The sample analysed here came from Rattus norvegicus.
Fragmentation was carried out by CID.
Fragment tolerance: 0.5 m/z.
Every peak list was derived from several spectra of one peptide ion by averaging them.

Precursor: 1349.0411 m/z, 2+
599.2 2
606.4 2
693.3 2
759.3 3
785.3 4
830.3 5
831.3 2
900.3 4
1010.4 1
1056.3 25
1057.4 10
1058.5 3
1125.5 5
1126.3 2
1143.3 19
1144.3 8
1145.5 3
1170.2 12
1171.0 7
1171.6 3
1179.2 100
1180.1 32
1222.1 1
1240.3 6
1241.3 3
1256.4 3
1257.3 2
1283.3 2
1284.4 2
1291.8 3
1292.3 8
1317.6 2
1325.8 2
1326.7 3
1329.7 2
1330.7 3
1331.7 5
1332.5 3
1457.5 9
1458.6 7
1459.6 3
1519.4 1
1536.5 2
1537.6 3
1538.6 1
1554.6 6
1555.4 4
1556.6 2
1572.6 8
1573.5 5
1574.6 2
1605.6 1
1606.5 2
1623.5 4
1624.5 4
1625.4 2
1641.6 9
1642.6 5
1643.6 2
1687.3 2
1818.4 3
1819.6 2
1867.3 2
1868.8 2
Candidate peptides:
#1 GGPEPPASGEMDDNSLSPEAC(cam)YEC(cam)K: firm, 99%
Modified residues: carbamidomethylation on C21 and carbamidomethylation on C24; Monoisotopic mass: 2696.0676 Da; Bond coverage: 12 of 24; Stretches of unproven order: P3-E4, P5-S8, G9-M11, N14-S15, P18-E19, Y22-K25
Identified fragments:
| m/z | ion |
|---|---|
| 599.2 | y(4) |
| 693.3 | b(8) |
| 759.3 | y(5) |
| 830.3 | y(6) |
| 831.3 | y(6)+i |
| 1010.4 | b(11) |
| 1056.3 | y(8) |
| 1057.4 | y(8)+i |
| 1143.3 | y(9) |
| 1144.3 | y(9)+i |
| 1170.2 | y(21)-H2O²⁺ |
| 1179.2 | y(21)²⁺ |
| 1240.3 | b(13) |
| 1241.3 | b(13)+i |
| 1256.4 | y(10) |
| 1257.3 | y(10)+i |
| 1292.3 | y(23)²⁺ |
| 1457.5 | y(12) |
| 1458.6 | y(12)+i |
| 1536.5 | b(16)-H2O |
| 1537.6 | b(16)-NH3 |
| 1538.6 | b(16)-NH3+i |
| 1572.6 | y(13) |
| 1573.5 | y(13)+i |
| 1623.5 | b(17)-H2O |
| 1624.5 | b(17)-NH3 |
| 1625.4 | b(17)-NH3+i |
| 1641.6 | b(17) |
| 1642.6 | b(17)+i |